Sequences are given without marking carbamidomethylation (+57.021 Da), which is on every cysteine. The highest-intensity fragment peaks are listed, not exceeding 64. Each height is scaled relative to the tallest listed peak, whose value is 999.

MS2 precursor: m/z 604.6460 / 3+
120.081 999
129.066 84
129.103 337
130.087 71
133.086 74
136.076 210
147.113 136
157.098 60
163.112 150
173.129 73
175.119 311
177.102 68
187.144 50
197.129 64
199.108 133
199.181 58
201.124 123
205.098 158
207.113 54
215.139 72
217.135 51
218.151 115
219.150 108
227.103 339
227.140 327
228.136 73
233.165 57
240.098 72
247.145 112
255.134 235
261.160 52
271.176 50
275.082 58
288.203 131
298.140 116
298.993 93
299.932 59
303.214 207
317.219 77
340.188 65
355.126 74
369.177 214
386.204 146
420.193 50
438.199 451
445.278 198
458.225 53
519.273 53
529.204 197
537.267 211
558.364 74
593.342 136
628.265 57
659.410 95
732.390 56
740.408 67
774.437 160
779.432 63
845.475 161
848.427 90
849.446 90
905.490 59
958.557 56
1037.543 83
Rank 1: (+26.02)-DLNCVPEIADTLGAVAK (90%)
Backbone bonds with an ion: 12 of 16 | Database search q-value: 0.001 | Protein match: Protein arginine N-methyltransferase 5 (PRMT5, O14744) | Location: 19-35
Fragment ions: {"y1-H2O": 129.103, "y1-NH3": 130.087, "y1": 147.113, "y2-NH3": 201.124, "y2": 218.151, "a2": 227.140, "int. GAV": 228.136, "b2": 255.134, "y3": 317.219, "int. PEI": 340.188, "b3": 369.177, "y5": 445.278, "b4": 529.204, "y6": 558.364, "y7": 659.410, "y8": 774.437, "y9": 845.475, "y10": 958.557}

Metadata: The sample derives from Homo sapiens. Conditions of this sample: strain: Panc-1; material: pancreatic ductal adenocarcinoma cells; treatment: pull-down with bait Flag-PAI-1; extract: anti-Flag immunoprecipitate. Digest: trypsin. Fragment spectra were generated by HCD and measured on Q Exactive Plus.